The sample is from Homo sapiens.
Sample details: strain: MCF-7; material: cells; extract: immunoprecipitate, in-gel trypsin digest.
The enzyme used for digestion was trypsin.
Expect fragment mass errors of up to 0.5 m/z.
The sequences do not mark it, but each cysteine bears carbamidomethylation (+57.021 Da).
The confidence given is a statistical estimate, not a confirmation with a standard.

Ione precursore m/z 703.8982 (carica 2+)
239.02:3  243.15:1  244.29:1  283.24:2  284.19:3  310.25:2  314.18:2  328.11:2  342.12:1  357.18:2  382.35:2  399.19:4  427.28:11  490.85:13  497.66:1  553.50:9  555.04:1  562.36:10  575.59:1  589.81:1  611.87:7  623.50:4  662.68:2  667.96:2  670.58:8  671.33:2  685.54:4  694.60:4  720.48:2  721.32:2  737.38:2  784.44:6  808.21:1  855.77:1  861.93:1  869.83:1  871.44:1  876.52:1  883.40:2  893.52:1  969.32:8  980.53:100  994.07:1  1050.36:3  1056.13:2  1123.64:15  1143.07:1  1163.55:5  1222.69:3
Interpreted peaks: y6 670.58; y7 +N 784.44; y8 +V 883.40; y9 +P 980.53; y9++ 490.85; y10 +E[+14.0157] 1123.64; y10++ 562.36; y11 +V 1222.69; y11++ 611.87; b3 +IAV 284.19; b4 +E[+14.0157] 427.28; b6 +PV 623.50; b7 +N 737.38; b11 1163.55; y10-H2O++ 553.50; a4 399.19
Best candidate: IAVE[+14.0157]PVNPSELPK
Estimated probability: 0.90
Alternative assignments: none close
Molecular formula: C64H107N15O20; Theoretical neutral mass: 1405.7817 Da; Precursor mass error: +0.1 ppm; Share of listed intensity explained: 76%; Protein: 116 kDa U5 small nuclear ribonucleoprotein component (EFTUD2, Q15029); Protein positions: 590-602; Species: Homo sapiens; Measured neutral mass: 1405.782 Da; Order taken from the database: I1-A2, P8-L11, P12-K13